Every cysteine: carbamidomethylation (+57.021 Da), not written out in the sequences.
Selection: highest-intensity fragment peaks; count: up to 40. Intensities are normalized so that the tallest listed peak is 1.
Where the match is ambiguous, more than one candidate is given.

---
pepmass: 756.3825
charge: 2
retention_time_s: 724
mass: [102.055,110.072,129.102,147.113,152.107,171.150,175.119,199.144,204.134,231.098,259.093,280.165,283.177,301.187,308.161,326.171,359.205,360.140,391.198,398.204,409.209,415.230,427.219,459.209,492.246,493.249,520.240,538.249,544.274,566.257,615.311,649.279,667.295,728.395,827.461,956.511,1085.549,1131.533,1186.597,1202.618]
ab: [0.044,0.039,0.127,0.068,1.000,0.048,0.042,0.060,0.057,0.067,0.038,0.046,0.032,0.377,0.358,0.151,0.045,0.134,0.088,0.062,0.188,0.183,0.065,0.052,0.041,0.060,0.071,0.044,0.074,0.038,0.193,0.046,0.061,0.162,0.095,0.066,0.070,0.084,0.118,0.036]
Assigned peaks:
ion	m/z
y1+	147.113
y2+	204.134
y3+	301.187
y4+	415.230
y5+	544.274
y6+	615.311
y6++	308.161
y7+	728.395
y8+	827.461
y9+	956.511
y10+	1085.549
y11+	1186.597
b2+	326.171
b3+	427.219
y1-H2O+	129.102
y3-H2O+	283.177
y4-NH3+	398.204
b3-H2O+	409.209
b4-H2O+	538.249
b5-H2O+	667.295
a1+	102.055
int. TE	231.098
int. EE	259.093
int. TEE	360.140
int. TEEV	459.209
Peptide candidates:
1. EK[+68.0262]TEEVIAENPGK (confident)
Modified residues: crotonylation on K2
Formula: C65H106N16O25
Precursor neutral mass: 1510.750 Da
Order not fixed by the main ion series: E1-K2

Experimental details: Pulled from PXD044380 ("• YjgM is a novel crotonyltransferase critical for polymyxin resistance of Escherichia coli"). Source organism: Escherichia coli. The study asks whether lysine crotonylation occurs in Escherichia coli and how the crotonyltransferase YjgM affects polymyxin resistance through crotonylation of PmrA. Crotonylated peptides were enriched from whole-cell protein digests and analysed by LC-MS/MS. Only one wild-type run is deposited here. The sample: material: whole-cell protein; genotype: wild type; extract: crotonyl-lysine peptide enrichment. Peptides were generated by digestion with trypsin. The mass spectrometer used was Q Exactive, with HCD as the fragmentation method.